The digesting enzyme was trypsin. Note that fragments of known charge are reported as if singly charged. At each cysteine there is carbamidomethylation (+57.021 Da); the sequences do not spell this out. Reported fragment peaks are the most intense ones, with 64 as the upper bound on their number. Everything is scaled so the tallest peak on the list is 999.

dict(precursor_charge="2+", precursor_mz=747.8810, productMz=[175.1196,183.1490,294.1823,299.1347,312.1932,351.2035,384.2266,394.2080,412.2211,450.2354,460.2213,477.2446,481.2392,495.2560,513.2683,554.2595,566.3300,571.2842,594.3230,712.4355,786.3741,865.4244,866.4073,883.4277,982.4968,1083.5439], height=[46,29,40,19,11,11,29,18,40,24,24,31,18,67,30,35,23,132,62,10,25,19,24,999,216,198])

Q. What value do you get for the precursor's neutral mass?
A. 1493.747 Da, i.e. (m/z − 1.00728) × 2.

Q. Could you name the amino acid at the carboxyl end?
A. Residue: arginine (R).

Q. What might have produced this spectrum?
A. SGGPLTVPSQPPSDR (firm, 99%)

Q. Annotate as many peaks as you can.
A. 175.1196 (y1+) | 294.1823 (internal PLT-H2O) | 299.1347 (b4+) | 312.1932 (internal PLT) | 384.2266 (a5+) | 394.2080 (b5-H2O+) | 412.2211 (b5+) | 495.2560 (b6-H2O+) | 513.2683 (b6+) | 554.2595 (y5-NH3+) | 571.2842 (y5+) | 594.3230 (b7-H2O+) | 786.3741 (y7+) | 865.4244 (y8-H2O+) | 866.4073 (y8-NH3+) | 883.4277 (y8+) | 982.4968 (y9+) | 1083.5439 (y10+)

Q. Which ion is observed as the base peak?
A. That's y8+ at m/z 883.4277, in other words the last 8 residues (PSQPPSDR), charge 1+.

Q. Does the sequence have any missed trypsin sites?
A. Count: 0.